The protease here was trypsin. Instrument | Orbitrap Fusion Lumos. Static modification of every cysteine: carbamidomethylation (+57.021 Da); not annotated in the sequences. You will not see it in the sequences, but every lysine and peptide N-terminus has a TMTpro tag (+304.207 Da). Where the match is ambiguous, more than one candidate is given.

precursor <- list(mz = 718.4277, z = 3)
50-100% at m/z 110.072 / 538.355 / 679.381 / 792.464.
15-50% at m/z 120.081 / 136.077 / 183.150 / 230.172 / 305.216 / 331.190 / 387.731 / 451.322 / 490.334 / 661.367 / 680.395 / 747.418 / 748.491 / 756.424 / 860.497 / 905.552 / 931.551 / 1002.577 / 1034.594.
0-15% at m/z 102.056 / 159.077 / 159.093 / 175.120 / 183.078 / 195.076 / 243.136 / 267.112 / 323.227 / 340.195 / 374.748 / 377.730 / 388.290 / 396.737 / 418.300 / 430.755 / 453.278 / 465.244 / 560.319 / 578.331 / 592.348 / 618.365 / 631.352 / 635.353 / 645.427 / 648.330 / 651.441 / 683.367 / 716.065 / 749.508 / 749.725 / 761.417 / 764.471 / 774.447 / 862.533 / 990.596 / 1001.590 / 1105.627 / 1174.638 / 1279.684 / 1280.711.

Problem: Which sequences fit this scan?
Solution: CLTIIEASVNPISK
Match probability: 99%
Competing matches: n/a

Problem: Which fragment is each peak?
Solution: 792.464: b4, 679.381: b3, 538.355: y2, 748.491: y4, 451.322: y1, 661.367: b3-H2O, 905.552: b5, 305.216: whole tag, 1034.594: b6, 578.331: b2, 774.447: b4-H2O, 651.441: y3, 862.533: y5, 102.056: imm E, 1105.627: b7, 1174.638: b8-H2O, 374.748: y4 2+, 560.319: b2-H2O, 764.471: a4, 465.244: b1